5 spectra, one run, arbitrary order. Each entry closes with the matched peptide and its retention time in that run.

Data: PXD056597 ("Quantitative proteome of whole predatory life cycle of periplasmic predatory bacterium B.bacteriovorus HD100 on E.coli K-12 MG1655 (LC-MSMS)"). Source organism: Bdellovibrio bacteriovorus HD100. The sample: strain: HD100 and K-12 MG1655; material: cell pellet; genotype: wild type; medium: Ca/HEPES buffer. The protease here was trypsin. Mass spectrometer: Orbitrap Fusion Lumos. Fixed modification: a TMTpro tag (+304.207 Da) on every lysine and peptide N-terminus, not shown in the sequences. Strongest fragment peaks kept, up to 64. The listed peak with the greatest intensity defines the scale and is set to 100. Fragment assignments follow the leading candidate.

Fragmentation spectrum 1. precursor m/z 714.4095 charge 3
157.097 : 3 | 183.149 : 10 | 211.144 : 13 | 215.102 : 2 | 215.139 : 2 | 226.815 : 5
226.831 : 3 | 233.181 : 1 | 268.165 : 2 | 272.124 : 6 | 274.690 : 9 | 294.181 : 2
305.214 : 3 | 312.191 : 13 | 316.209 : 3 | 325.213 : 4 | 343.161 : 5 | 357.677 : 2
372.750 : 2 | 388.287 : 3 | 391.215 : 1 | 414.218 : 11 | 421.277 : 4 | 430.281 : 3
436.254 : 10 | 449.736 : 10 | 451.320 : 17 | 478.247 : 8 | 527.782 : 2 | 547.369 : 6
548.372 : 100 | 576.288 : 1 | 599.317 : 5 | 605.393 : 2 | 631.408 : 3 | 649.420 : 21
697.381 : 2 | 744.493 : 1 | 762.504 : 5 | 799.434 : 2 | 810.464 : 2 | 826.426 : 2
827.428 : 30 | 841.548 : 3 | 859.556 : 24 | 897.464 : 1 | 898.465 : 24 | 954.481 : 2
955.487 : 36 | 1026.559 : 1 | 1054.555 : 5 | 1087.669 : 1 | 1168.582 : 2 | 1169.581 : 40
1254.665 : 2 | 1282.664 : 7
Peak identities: 451.320 is y1 | 548.372 is y2 | 274.690 is y2++ | 649.420 is y3 | 325.213 is y3++ | 762.504 is y4 | 859.556 is y5 | 430.281 is y5++ | 1087.669 is y7 | 436.254 is b1 | 599.317 is b2 | 827.428 is b4 | 898.465 is b5 | 955.487 is b6 | 1054.555 is b7 | 1169.581 is b8 | 1282.664 is b9 | 631.408 is y3-H2O | 316.209 is y3-H2O++ | 744.493 is y4-H2O | 372.750 is y4-H2O++ | 841.548 is y5-H2O | 421.277 is y5-H2O++ | 799.434 is a4 | 1026.559 is a7 | 1254.665 is a9 | 157.097 is internal GV | 183.149 is internal LP-CO | 211.144 is internal LP | 215.102 is internal VD | 215.139 is internal LT | 272.124 is internal GVD | 294.181 is internal PLT-H2O | 312.191 is internal PLT | 343.161 is internal AGVD | 305.214 is cleaved tag
ID: MYDLAGVDLPLTPK, 0.99
Elution time: 86.9 minutes

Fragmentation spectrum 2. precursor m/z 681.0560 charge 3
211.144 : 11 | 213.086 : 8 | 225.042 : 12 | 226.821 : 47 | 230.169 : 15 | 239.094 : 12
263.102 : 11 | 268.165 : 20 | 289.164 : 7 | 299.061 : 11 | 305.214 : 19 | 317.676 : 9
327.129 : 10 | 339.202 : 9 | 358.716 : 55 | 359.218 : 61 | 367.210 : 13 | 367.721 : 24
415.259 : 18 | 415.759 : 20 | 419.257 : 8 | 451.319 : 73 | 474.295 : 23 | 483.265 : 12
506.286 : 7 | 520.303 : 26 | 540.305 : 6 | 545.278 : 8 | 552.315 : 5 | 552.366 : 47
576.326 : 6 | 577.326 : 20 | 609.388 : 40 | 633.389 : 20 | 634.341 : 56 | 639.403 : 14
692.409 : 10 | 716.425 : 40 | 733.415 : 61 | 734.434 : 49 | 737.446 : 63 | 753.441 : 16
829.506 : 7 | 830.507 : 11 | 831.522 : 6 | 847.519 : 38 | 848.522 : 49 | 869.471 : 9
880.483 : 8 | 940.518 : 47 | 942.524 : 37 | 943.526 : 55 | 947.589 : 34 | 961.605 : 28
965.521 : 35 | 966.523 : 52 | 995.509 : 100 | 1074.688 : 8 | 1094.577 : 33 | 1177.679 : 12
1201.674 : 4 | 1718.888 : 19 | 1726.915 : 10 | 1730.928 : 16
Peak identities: 451.319 is y1 | 552.366 is y2 | 609.388 is y3 | 737.446 is y5 | 947.589 is y7 | 474.295 is y7++ | 419.257 is b1 | 506.286 is b2 | 577.326 is b3 | 634.341 is b4 | 733.415 is b5 | 880.483 is b6 | 995.509 is b7 | 1094.577 is b8 | 268.165 is internal PIG | 339.202 is internal PIGA | 305.214 is cleaved tag
ID: NSAGVFDVPIGAGTK, 0.99
Probably mixed in: SQITIILPDNSTK, charge 3, m/z 680.07; its peaks: 520.303 is b2 | 633.389 is b3 | 639.403 is y3 | 734.434 is b4 | 753.441 is y4 | 847.519 is b5 | 965.521 is y6
Elution time: 74.0 minutes

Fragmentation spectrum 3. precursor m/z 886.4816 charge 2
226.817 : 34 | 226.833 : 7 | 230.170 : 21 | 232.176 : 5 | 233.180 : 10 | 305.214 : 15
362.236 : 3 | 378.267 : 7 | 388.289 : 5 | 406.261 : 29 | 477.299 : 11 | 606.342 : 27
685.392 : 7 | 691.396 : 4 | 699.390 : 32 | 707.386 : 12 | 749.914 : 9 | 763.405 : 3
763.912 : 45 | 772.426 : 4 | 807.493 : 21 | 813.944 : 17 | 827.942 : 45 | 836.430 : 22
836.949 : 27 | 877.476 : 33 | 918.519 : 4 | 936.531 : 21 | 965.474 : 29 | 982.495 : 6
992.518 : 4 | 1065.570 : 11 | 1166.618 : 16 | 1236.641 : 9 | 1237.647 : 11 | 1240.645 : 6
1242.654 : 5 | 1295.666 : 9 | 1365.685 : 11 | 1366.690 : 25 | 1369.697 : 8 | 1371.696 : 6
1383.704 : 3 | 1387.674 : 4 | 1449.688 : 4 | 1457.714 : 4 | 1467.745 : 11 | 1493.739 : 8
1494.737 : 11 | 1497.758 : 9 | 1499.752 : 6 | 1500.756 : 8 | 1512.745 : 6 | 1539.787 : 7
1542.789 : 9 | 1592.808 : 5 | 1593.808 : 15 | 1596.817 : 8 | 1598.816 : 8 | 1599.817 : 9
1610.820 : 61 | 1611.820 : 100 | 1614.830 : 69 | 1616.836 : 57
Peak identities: 807.493 is y4 | 936.531 is y5 | 1065.570 is y6 | 1166.618 is y7 | 1295.666 is y8 | 1366.690 is y9 | 406.261 is b1 | 477.299 is b2 | 606.342 is b3 | 707.386 is b4 | 836.430 is b5 | 965.474 is b6 | 699.390 is b7++ | 763.912 is b8++ | 827.942 is b9++ | 918.519 is y5-H2O | 378.267 is a1 | 877.476 is p-H2O++ | 691.396 is internal EEK | 305.214 is cleaved tag
ID: TAETEEKEQV, 0.99
Elution time: 43.0 minutes

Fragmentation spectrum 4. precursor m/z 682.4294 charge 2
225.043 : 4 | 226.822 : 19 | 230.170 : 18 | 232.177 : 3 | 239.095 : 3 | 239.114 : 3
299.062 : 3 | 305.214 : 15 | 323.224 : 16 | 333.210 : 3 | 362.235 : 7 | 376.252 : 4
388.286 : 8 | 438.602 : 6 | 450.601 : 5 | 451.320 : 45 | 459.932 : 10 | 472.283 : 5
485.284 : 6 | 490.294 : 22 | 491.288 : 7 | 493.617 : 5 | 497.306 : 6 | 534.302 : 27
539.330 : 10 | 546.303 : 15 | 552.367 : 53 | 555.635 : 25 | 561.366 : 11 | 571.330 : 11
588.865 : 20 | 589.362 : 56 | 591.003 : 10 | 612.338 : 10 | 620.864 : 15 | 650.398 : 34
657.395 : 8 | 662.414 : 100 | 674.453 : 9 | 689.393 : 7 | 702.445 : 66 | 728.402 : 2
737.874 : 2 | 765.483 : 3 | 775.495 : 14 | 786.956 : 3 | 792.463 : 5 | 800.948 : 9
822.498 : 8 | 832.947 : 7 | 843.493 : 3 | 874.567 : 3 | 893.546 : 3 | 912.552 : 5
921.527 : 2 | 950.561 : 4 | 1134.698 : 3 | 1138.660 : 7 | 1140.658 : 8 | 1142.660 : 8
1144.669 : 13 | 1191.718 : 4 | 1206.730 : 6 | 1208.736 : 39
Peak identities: 451.320 is y1 | 662.414 is y3 | 775.495 is y4 | 874.567 is y5 | 362.235 is b1 | 490.294 is b2 | 589.362 is b3 | 702.445 is b4 | 472.283 is b2-H2O | 561.366 is a3 | 674.453 is a4 | 305.214 is cleaved tag
ID: GQVIPNK, 0.95
Elution time: 49.8 minutes

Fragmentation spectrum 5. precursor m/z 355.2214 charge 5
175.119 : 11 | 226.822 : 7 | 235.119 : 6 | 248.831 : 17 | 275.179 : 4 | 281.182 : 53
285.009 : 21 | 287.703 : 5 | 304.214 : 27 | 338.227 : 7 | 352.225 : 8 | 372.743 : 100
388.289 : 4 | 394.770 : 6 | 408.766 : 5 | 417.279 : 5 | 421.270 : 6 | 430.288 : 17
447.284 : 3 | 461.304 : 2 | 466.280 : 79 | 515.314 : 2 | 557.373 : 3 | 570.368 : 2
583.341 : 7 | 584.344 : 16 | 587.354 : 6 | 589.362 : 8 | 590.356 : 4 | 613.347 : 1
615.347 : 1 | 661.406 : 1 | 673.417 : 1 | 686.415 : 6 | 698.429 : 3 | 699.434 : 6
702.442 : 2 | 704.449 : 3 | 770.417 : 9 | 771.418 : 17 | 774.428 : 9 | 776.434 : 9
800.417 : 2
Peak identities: 175.119 is y1 | 304.214 is y2++ | 372.743 is y3++ | 248.831 is y3+++ | 421.270 is y4++ | 281.182 is y4+++ | 287.703 is b2++ | 352.225 is b3++ | 408.766 is b4++ | 466.280 is b5++ | 583.341 is b7++ | 557.373 is b2-NH3 | 686.415 is b3-NH3 | 235.119 is internal PH | 570.368 is internal HK
ID: LRELDPHKR, 0.99
Elution time: 42.0 minutes